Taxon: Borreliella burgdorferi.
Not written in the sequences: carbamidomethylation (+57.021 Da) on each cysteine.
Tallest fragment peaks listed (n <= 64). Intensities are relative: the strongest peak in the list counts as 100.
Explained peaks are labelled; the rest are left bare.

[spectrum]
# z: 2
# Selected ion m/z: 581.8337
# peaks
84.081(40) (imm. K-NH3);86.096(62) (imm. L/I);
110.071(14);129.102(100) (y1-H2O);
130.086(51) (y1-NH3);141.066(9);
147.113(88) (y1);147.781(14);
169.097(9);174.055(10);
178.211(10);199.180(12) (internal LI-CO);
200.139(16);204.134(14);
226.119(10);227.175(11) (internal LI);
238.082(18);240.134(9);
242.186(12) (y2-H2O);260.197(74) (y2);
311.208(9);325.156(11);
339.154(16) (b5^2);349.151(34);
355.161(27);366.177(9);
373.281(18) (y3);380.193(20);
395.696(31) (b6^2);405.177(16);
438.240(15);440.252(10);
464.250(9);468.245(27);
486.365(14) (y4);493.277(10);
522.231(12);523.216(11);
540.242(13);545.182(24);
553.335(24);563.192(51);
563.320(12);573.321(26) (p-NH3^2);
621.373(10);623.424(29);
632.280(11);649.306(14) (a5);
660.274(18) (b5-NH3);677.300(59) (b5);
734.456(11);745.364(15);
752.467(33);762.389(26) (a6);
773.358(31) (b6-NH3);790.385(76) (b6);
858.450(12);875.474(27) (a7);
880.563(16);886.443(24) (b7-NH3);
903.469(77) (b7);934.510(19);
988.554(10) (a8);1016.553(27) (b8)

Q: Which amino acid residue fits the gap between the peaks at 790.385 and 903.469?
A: That is a gap of 113.084, so it matches leucine or isoleucine (L/I) (residue mass 113.084).

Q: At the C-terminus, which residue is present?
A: Lysine (K)

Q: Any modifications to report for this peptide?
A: Yes, the peptide has phosphorylation on T1.

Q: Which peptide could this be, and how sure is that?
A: {"T[Phospho]IREPLIIK": "high"}